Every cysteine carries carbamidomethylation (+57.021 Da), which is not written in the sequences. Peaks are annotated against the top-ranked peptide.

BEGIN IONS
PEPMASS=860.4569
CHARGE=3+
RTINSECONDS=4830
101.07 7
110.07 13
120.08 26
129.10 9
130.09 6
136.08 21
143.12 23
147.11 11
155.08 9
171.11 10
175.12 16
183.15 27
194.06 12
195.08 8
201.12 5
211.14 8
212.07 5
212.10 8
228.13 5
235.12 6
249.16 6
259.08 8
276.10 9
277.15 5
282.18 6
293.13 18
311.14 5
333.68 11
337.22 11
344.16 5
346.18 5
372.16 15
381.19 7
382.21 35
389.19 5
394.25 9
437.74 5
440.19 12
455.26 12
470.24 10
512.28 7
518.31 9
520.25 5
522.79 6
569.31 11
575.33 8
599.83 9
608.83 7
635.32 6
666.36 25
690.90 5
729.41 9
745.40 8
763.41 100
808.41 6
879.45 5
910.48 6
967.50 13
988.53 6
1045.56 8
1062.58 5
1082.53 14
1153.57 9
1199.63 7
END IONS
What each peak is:
a(1): 101.07
imm(H): 110.07
imm(F): 120.08
y(1)-H2O: 129.10
y(1)-NH3: 130.09
int(GL-CO): 143.12
y(1): 147.11
int(GP): 155.08
int(GL): 171.11
int(PI-CO): 183.15
int(PI): 211.14
b(2)-CH4SO: 212.10
y(5)^2+: 228.13
int(PH): 235.12
b(2)-NH3: 259.08
b(2): 276.10
int(PIA): 282.18
y(8)^2+: 333.68
b(3)-NH3: 372.16
b(7)-H2O^2+: 381.19
y(9)^2+: 382.21
b(3): 389.19
b(8)-H2O^2+: 437.74
y(5): 455.26
b(4)-H2O: 470.24
y(6): 512.28
int(PHGLL): 518.31
b(10)-H2O^2+: 522.79
y(7): 569.31
int(PHGLLG): 575.33
b(12)-H2O^2+: 599.83
b(12)^2+: 608.83
y(8): 666.36
y(9): 763.41
y(10): 910.48
y(11): 967.50
b(9)-NH3: 988.53
b(10)-NH3: 1045.56
b(10): 1062.58
y(12): 1082.53
y(13): 1153.57
b(12)-NH3: 1199.63
ID: QM[Oxidation]LVPHGLLGPGPIAN[Deamidated]GFPPGGPGGPK - high, 99%
Chemical formula: C118H183N31O32S; Calculated mass: 2578.3366 Da; Mass error: +4.7 ppm; Explained intensity: 75%; Protein: Serine/threonine-protein phosphatase 1 regulatory subunit 10 (PPP1R10, Q96QC0); Position in protein: 612-638; Precursor neutral mass: 2578.349 Da; Order not shown by the fragments: Q1-M2, V4-G10, P11-G12, P13-I14, P23-P26

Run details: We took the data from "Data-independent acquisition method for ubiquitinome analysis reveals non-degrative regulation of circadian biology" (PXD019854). The biological material was derived from Homo sapiens. Sample conditions: strain: U2OS; material: cells; treatment: MG132 (proteasome inhibitor); dose: 10 µM; time: 4 h; medium: DMEM with 10% fetal bovine serum; extract: diGly (K-ε-GG) antibody enrichment; fraction: pool P1. Proteolysis was carried out with trypsin. Instrument and fragmentation method: Q Exactive, HCD.